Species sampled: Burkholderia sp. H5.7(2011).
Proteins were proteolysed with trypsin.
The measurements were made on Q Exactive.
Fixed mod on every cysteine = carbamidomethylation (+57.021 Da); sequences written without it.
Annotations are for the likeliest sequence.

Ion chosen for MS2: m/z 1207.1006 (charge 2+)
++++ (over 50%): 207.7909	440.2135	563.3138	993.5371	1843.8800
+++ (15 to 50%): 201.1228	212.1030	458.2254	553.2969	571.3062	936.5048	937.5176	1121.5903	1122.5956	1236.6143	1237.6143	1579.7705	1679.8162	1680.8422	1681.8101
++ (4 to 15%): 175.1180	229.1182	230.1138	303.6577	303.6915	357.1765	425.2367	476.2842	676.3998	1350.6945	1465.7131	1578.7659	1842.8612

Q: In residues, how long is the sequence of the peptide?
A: Number of residues: 21.

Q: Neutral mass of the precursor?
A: Subtract 1.00728 from the m/z and multiply the result by 2: 2412.187 Da.

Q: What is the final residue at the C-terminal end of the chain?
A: That is arginine (R).

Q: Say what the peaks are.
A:
| m/z | ion |
|---|---|
| 175.1180 | y1 +R |
| 476.2842 | y4 +STL |
| 563.3138 | y5 +S |
| 676.3998 | y6 +I |
| 936.5048 | y8 +PY |
| 993.5371 | y9 +G |
| 1121.5903 | y10 +Q |
| 1236.6143 | y11 +D |
| 1578.7659 | y14 +NDL |
| 1679.8162 | y15 +T |
| 1842.8612 | y16 +Y |
| 229.1182 | b2 +DI |
| 357.1765 | b3 +Q |
| 458.2254 | b4 +T |
| 571.3062 | b5 +L |
| 440.2135 | b4-18 |
| 553.2969 | b5-18 |
| 201.1228 | a2 |
| 212.1030 | internal-QT-18 |
| 230.1138 | internal-QT |
| 1237.6143 | y11+i |

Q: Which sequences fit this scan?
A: DIQTLYTNDLDQGPYISSTLR
Confidence: almost certain

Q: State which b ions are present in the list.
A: b2, b3, b4 and b5.

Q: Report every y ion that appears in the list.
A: y1, y4, y5, y6, y8, y9, y10, y11, y14, y15 and y16.

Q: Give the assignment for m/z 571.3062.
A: The signal at m/z 571.3062 is annotated b5: the first 5 residues (DIQTL), charge 1+.